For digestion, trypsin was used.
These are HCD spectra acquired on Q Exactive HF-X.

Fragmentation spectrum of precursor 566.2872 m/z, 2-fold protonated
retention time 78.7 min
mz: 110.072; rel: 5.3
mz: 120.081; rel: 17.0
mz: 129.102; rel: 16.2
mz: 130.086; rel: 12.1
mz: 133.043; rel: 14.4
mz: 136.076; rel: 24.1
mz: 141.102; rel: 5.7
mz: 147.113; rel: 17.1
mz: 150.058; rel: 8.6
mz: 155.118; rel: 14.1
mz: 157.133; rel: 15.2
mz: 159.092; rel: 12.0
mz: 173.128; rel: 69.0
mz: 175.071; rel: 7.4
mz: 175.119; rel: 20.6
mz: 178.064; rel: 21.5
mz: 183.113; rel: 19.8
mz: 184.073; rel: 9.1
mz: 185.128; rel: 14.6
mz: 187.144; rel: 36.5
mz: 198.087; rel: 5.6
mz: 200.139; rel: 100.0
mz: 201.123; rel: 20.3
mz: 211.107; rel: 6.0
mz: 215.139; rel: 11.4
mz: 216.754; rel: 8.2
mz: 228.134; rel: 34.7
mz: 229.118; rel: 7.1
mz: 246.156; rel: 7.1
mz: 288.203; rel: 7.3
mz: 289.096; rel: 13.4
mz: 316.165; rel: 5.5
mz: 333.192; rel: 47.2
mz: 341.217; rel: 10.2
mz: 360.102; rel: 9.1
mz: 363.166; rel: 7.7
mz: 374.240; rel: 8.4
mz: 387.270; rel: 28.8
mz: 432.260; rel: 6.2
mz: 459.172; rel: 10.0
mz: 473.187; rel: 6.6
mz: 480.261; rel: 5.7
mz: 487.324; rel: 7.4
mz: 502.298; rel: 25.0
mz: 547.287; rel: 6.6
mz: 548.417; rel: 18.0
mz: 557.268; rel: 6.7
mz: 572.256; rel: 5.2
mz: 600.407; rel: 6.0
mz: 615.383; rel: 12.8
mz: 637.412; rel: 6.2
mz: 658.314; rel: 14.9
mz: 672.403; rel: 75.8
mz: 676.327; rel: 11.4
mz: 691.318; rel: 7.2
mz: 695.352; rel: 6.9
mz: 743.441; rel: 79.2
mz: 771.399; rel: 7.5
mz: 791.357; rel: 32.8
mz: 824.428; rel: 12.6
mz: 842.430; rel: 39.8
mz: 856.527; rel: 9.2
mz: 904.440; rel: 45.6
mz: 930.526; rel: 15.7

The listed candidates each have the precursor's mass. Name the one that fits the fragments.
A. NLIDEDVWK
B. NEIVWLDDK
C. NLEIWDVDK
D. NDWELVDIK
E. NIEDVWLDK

The answer is A. The b and y ions that match come to 9 for A, 2 for B, 3 for C, 1 for D and 3 for E.

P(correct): 99%
What each peak is:
129.102	y1-H2O
130.086	y1-NH3
147.113	y1
159.092	imm W
200.139	a2
211.107	b2-NH3
228.134	b2
316.165	y2-NH3
333.192	y2
341.217	b3
360.102	internal DED
432.260	y3
459.172	internal DEDV
473.187	internal IDED
547.287	y4
658.314	y5-H2O
676.327	y5
791.357	y6
904.440	y7
Probably co-isolated: SLDNTLLNLK, charge 2, m/z 565.82; its peaks: b2 201.123, y3 374.240, y4 487.324, y5 600.407, y8 930.526